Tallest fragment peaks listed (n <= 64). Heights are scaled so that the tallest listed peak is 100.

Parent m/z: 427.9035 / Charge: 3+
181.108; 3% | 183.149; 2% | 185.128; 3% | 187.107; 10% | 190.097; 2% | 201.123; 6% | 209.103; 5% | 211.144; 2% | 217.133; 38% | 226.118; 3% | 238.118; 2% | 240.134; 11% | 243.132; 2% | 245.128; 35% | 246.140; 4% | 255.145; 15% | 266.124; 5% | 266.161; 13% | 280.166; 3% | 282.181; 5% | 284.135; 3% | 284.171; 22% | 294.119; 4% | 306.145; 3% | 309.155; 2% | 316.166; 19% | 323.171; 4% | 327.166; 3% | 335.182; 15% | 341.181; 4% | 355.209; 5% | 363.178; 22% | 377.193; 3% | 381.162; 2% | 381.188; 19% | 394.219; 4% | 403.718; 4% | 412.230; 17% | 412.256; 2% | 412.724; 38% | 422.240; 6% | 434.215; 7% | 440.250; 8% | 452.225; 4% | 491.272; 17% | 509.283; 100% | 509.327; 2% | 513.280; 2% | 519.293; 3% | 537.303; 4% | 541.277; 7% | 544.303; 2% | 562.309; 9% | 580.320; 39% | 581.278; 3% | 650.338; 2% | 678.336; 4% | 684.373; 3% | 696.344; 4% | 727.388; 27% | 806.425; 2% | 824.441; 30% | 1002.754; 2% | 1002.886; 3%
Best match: GTVSLPFAPGAHK, 0.99
Formula: C59H92N16O16
Theoretical neutral mass: 1280.6877 Da
Protein's organism: Chlorobaculum tepidum
Fragment assignments:
| m/z | ion |
|---|---|
| 181.108 | internal AH-28 |
| 183.149 | internal LP-28 |
| 187.107 | internal VS |
| 201.123 | internal TV |
| 209.103 | internal AH |
| 211.144 | internal LP |
| 217.133 | internal PF-28 |
| 226.118 | internal APG |
| 240.134 | b3-18 |
| 245.128 | internal PF |
| 255.145 | y5(2+) |
| 266.124 | internal GAH |
| 266.161 | y2-18 |
| 284.171 | y2 |
| 316.166 | internal PFA |
| 327.166 | b4-18 |
| 355.209 | y3 |
| 363.178 | internal PGAH |
| 394.219 | y4-18 |
| 412.230 | y4 |
| 412.724 | y8(2+) |
| 440.250 | b5-18 |
| 509.283 | y5 |
| 537.303 | b6-18 |
| 541.277 | internal PFAPGA |
| 580.320 | y6 |
| 684.373 | b7-18 |
| 727.388 | y7 |
| 824.441 | y8 |

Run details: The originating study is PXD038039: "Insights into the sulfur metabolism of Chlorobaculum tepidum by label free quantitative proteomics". The material is from Chlorobaculum tepidum TLS. Recorded for this sample: material: whole cell lysate; time: 40 hours post incubation. The protein sample was treated with trypsin for digestion. The fragmentation method was HCD.